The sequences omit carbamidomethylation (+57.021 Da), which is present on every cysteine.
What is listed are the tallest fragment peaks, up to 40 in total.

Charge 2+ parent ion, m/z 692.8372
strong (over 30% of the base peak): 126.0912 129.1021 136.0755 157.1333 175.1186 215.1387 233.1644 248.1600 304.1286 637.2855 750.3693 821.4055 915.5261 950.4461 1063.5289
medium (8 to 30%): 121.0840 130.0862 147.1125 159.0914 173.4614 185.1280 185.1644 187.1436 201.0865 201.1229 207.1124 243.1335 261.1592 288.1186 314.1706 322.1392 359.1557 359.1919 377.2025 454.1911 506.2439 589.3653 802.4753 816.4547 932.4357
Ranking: {"SSFLEAIMEETK": "99%"}
Chemical formula: C60H97N13O22S; Mass error: +0.5 ppm; Backbone bonds with an ion: 9 of 11; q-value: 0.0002; Order taken from the database: S1-F3
Fragment assignments: 129.1021: y1-H2O | 130.0862: y1-NH3 | 147.1125: y1 | 157.1333: internal-AI-CO | 185.1280: internal-AI | 201.0865: internal-EA | 215.1387: internal-LE-CO | 233.1644: internal-FL-CO | 243.1335: internal-LE | 248.1600: y2 | 261.1592: internal-FL | 304.1286: b3-H2O | 314.1706: internal-LEA | 322.1392: b3 | 359.1919: y3-H2O | 377.2025: y3 | 506.2439: y4 | 637.2855: y5 | 750.3693: y6 | 821.4055: y7 | 932.4357: y8-H2O | 950.4461: y8 | 1063.5289: y9

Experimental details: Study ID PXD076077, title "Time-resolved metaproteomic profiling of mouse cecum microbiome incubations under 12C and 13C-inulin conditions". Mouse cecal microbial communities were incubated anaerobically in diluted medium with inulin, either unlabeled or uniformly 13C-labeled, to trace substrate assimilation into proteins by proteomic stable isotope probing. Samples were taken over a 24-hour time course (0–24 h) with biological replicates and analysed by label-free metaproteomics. The digestion used trypsin. Which instrument and fragmentation? Orbitrap Fusion and HCD.